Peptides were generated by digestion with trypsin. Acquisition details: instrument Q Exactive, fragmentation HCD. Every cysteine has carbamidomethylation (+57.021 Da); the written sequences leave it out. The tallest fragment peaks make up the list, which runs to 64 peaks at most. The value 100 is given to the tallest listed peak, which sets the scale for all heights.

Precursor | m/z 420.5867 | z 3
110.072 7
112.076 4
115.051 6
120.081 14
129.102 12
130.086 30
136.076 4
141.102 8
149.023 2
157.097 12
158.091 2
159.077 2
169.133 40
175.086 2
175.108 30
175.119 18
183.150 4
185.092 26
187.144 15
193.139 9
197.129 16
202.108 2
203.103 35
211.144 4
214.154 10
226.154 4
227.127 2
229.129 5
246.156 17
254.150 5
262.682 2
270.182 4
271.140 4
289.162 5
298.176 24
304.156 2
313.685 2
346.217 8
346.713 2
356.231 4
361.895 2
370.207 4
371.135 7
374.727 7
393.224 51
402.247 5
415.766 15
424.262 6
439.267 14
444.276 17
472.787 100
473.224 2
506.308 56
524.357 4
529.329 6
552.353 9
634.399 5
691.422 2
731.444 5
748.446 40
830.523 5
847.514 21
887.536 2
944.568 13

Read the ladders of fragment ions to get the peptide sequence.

The precursor appears at m/z 420.5867 with charge 3+; its neutral mass is 1258.738 Da.

Stepping through the y ions from the C-terminus, beginning from water plus a proton (19.018):
y1 175.119: +156.101 = R
y2 246.156: +71.037 = A
y3 393.224: +147.068 = F
y4 506.308: +113.084 = L/I
y(n) 748.446: +242.138 = possibly E + L/I, or K + N
y(n) 847.514: +99.068 = V
y(n) 944.568: +97.054 = P
From the last y ion to the intact peptide (MH+): 315.18 = an open gap

Sequence with mass gaps: (315.18 Da)PV(242.138 Da)LFAR. Leu and Ile weigh the same, so both are written L.

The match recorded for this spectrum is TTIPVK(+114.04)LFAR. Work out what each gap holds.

Gap 315.18 -> TTI (315.179)
Gap 242.138 -> K(+114.04) (242.138)
Peptide mass: 1258.740 Da (calculated).

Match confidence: 0.99
Assigned peaks: 120.081 F immonium, 158.091 y1-NH3, 169.133 internal-PV-CO, 175.108 a2, 175.119 y1, 183.150 internal-IP-CO, 185.092 b2-H2O, 197.129 internal-PV, 203.103 b2, 211.144 internal-IP, 229.129 y2-NH3, 246.156 y2, 298.176 b3-H2O, 356.231 internal-K(+114.04)L, 374.727 y5^2, 393.224 y3, 424.262 y6^2, 439.267 internal-PVK(+114.04), 472.787 y7^2, 506.308 y4, 529.329 y8^2, 552.353 internal-IPVK(+114.04), 748.446 y5, 847.514 y6, 944.568 y7